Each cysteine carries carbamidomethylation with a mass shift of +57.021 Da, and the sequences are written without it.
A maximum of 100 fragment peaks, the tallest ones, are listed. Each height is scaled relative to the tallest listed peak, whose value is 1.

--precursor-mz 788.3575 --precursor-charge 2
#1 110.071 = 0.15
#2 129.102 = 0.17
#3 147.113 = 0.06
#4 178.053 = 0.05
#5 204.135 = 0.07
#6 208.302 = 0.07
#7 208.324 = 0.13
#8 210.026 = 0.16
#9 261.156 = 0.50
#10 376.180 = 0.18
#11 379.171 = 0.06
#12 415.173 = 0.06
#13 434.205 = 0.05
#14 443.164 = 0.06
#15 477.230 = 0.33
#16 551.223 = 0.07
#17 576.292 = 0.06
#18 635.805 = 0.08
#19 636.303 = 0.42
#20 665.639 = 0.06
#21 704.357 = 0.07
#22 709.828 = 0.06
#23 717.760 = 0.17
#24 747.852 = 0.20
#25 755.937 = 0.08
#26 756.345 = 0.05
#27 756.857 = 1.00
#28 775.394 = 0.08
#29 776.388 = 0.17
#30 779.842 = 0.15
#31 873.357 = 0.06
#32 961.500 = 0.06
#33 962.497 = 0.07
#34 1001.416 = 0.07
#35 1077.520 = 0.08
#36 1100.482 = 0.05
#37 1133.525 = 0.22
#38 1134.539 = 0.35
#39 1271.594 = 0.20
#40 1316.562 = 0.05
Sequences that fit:
1. ASM(+15.99)HGDSVAQVTDGGK	0.99
PTMs: oxidation on M3; Calculated mass: 1574.6995 Da; Matched intensity: 40%; Bonds covered: 11 of 15; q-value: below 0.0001
Ions assigned: 110.07 immonium H, 129.10 y1-H2O, 147.11 y1, 204.14 y2, 261.16 y3, 376.18 y4, 379.17 b4-CH4SO, 415.17 a4, 443.16 b4, 477.23 y5, 551.22 b6-CH4SO, 576.29 y6, 635.81 y13++, 704.36 y7, 775.39 y8, 779.84 p-NH3++, 961.50 y10, 1133.53 y12

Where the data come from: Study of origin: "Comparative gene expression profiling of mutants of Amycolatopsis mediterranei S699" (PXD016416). The biological material was derived from Amycolatopsis mediterranei S699. Digestion was done with trypsin. Data were collected on Q Exactive.